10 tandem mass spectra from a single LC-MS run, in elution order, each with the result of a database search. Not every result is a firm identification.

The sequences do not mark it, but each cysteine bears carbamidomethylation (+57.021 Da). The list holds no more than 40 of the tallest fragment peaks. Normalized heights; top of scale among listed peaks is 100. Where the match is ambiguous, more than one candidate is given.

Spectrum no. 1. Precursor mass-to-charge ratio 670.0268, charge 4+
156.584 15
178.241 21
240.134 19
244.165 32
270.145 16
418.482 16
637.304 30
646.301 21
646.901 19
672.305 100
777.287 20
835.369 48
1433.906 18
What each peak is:
  244.165 y2 +PK
  777.287 y13++
  672.305 b6
  835.369 b7 +Y
Interpretation: RQQGSDYTSTSEEEYGSHHSS(+79.97)PK (25%); else RQQGSDYTSTSEEEYGSHHS(+79.97)SPK (10%); else RQQGSDYTSTSEEEYGS(+79.97)HHSSPK (5%); else RQQGSDYTSTS(+79.97)EEEYGSHHSSPK (5%)

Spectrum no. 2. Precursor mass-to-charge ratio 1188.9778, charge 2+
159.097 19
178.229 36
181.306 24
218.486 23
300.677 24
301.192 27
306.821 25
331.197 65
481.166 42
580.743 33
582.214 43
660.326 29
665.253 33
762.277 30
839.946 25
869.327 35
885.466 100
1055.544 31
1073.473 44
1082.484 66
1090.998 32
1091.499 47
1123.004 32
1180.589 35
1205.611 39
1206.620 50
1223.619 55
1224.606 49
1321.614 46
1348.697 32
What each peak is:
  331.197 y3 +PSK
  660.326 y6 +AEE
  885.466 y8 +PK
  1321.614 y12
  1055.544 y10-H3PO4
  1223.619 y12-H3PO4
Interpretation: EGDGS(+79.97)ATTDAAPATS(+79.97)PKAEEPSK (25%); else EGDGSAT(+79.97)TDAAPATS(+79.97)PKAEEPSK (15%); else EGDGSATT(+79.97)DAAPATS(+79.97)PKAEEPSK (15%)

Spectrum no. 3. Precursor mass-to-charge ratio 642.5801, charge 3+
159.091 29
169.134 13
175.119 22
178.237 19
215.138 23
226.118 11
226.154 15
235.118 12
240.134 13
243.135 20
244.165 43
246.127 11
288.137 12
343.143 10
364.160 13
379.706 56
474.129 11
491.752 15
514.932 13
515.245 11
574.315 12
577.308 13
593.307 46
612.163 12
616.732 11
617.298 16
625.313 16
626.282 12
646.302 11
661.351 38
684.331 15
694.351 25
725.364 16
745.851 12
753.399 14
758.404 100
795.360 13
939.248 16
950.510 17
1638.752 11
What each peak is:
  244.165 y2 +PK
  574.315 y5 +TTQ
  661.351 y6 +S
  758.404 y7 +P
  379.706 y7++
  226.154 y2-H2O
  515.245 int(PSTTQ)
Interpretation: T(+79.97)QSSS(+79.97)CEDLPSTTQPK (25%); else T(+79.97)QSS(+79.97)SCEDLPSTTQPK (25%); else T(+79.97)QS(+79.97)SSCEDLPSTTQPK (20%); else TQS(+79.97)S(+79.97)SCEDLPSTTQPK (10%)

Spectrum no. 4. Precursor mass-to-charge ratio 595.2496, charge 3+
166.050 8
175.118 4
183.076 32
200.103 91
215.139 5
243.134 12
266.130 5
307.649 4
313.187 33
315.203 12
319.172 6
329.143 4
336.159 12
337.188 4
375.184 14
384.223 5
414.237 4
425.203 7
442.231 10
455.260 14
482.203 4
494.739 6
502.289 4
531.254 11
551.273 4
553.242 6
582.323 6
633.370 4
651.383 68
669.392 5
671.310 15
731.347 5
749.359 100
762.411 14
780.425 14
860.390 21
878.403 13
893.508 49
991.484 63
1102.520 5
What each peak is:
  175.118 y1 +R
  319.172 y3 +SG
  531.254 y5 +PD
  266.130 y5++
  307.649 y6-H3PO4++
  671.310 y7-H3PO4
  336.159 y7-H3PO4++
Interpretation: YKNSLET(+79.97)VGT(+79.97)PDSGR (60%); else YKNS(+79.97)LETVGT(+79.97)PDSGR (25%)

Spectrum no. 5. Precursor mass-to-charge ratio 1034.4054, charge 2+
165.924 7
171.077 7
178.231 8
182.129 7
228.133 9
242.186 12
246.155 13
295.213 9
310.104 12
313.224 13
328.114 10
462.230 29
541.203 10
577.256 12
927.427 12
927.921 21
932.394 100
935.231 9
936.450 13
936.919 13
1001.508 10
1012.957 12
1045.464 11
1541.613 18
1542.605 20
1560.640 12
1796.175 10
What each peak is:
  246.155 y2 +AR
  462.230 y4 +SE
  577.256 y5 +D
  932.394 y8 +PEE
  242.186 b2 +LK
  313.224 b3 +A
  295.213 b3-H2O
Interpretation: LKASS(+79.97)CES(+79.97)IPEEDSEAR (35%); else LKAS(+79.97)SCES(+79.97)IPEEDSEAR (30%); else LKAS(+79.97)S(+79.97)CESIPEEDSEAR (20%)

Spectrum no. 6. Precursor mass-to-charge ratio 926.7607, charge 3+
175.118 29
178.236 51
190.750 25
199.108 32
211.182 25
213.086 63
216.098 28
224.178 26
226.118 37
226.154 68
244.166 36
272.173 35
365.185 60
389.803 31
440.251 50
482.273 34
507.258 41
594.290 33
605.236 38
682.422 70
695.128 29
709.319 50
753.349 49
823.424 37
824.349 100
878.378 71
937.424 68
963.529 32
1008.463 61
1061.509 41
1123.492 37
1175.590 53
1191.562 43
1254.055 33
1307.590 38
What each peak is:
  365.185 y3 +SMK
  507.258 y5 +AA
  594.290 y6 +S
  709.319 y7 +D
  824.349 y8 +D
  937.424 y9 +L
  1008.463 y10 +A
  1307.590 y13 +GQN
  753.349 y15++ +PT
  682.422 b6
  1061.509 b9 +S(+79.97)PD
  224.178 b2-H2O
  440.251 b4-NH3
  963.529 b9-H3PO4
  482.273 b9-H3PO4++
  1175.590 b11-H3PO4
  199.108 int(PT)
  213.086 int(PD)
  216.098 int(TN)
  226.154 int(PK)
  605.236 int(PKS(+79.97)PD)
Interpretation: KLTNPKS(+79.97)PDPDPTGQNALDDSAASMK (90%)

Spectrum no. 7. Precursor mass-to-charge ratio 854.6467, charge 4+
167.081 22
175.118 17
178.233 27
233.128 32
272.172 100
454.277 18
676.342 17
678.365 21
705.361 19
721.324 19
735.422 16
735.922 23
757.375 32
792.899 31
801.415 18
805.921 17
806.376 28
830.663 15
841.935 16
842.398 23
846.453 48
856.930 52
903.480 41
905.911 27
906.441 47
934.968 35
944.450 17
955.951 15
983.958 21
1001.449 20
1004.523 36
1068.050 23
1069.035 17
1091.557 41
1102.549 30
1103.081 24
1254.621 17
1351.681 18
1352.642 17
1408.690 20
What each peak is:
  175.118 y1 +R
  272.172 y2 +P
  944.450 y8
  1001.449 y9 +G
  721.324 b12++
  806.376 b14++ +LG
  905.911 b16++ +AQ
  983.958 b18++ +VG
  454.277 y4-H3PO4
  678.365 y6-H3PO4
  846.453 y8-H3PO4
  903.480 y9-H3PO4
  1004.523 y10-H3PO4
  1091.557 y11-H3PO4
  1254.621 y12-H3PO4
  1351.681 y13-H3PO4
  676.342 y13-H3PO4++
  1408.690 y14-H3PO4
  757.375 b14-H3PO4++
  792.899 b15-H3PO4++
  856.930 b16-H3PO4++
  934.968 b18-H3PO4++
Interpretation: KFS(+79.97)LQERPAGSCLGAQVGPYSTGPASHIS(+79.97)PR (50%); else KFSLQERPAGS(+79.97)CLGAQVGPYSTGPASHIS(+79.97)PR (45%)

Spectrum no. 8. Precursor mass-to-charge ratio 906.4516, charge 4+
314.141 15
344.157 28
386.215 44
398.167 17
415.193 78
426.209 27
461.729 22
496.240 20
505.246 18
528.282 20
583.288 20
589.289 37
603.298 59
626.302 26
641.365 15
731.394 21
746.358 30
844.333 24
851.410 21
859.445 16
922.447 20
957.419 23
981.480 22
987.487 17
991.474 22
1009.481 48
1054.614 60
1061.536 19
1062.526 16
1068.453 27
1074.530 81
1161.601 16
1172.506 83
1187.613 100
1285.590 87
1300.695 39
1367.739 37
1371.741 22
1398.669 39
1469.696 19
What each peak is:
  603.298 y5
  731.394 y6 +K
  1054.614 y9 +PIL
  1367.739 y12 +PTD
  1062.526 y30+++
  626.302 b6
  851.410 b8 +PQ
  426.209 b8++
  922.447 b9 +A
  461.729 b9++
  1009.481 b10 +S
  505.246 b10++
  589.289 b12++ +PA
  1061.536 y20-H3PO4++
  991.474 b10-H2O
  496.240 b10-H2O++
  981.480 a10
Interpretation: RHSGTSPQASPALLTEEGS(+79.97)PTAPTDPILKPEETK (65%); else RHSGTSPQASPALLT(+79.97)EEGSPTAPTDPILKPEETK (15%); else RHSGTSPQASPALLTEEGSPT(+79.97)APTDPILKPEETK (15%)

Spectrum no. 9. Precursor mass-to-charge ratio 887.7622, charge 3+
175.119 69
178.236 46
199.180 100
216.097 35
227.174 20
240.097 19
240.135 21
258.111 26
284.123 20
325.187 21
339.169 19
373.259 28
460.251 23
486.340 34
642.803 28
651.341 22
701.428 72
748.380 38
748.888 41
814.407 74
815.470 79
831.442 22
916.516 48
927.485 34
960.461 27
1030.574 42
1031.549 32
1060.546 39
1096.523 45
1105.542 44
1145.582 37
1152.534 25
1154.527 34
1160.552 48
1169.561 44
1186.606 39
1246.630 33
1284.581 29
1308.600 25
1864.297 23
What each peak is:
  175.119 y1 +R
  373.259 y3 +VV
  486.340 y4 +L
  701.428 y6 +SQ
  815.470 y7 +N
  916.516 y8 +T
  1030.574 y9 +N
  1145.582 y10 +D
  1246.630 y11 +T
  227.174 b2 +LL
  1169.561 b9
  1284.581 b10 +D
  642.803 b10++
  1152.534 b9-NH3
  1186.606 b10-H3PO4
  199.180 a2
  216.097 int(NT)
Interpretation: LLQS(+79.97)QYRSLDMTDNTNSQLVVR (75%); else LLQSQYRS(+79.97)LDMTDNTNSQLVVR (15%); else LLQSQY(+79.97)RSLDMTDNTNSQLVVR (10%)

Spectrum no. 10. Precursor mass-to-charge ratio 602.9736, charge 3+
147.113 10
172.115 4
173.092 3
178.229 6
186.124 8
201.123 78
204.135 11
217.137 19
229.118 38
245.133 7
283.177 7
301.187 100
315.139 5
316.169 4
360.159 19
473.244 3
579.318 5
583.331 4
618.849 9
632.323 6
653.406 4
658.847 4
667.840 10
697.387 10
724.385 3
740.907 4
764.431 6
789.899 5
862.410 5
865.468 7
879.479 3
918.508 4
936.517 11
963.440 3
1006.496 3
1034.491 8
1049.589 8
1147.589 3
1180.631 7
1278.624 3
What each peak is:
  147.113 y1 +K
  204.135 y2 +G
  301.187 y3 +P
  697.387 y7
  632.323 y12++
  667.840 y13++ +A
  724.385 y14++ +L
  789.899 y15++ +M
  229.118 b2 +DI
  360.159 b3 +M
  473.244 b4 +L
  186.124 y2-H2O
  283.177 y3-H2O
  583.331 y12-H3PO4++
  618.849 y13-H3PO4++
  740.907 y15-H3PO4++
  201.123 a2
  173.092 int(AT)
  217.137 int(IM-CO)
  245.133 int(IM)
  316.169 int(MLA)
Interpretation: DIMLATGKLS(+79.97)PDAIPGK (95%)

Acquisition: In terms of species, the sample is from Mus musculus. Mice were injected in the cortex or striatum with mouse alpha-synuclein preformed fibrils (PFFs) or monomeric alpha-synuclein as control to model early synucleinopathy. Phosphoproteomics of sensorimotor cortex homogenates 3 months post-injection compares PFF- versus monomer-injected animals for each injection site. Experimental condition: strain: C57; material: sensorimotor cortex homogenate; treatment: alpha-synuclein preformed fibrils; time: 3 months post-injection; extract: phosphopeptide enrichment (PolyMAC). Proteins were cut into peptides with trypsin. Spectra were recorded on Orbitrap Fusion Lumos using HCD fragmentation.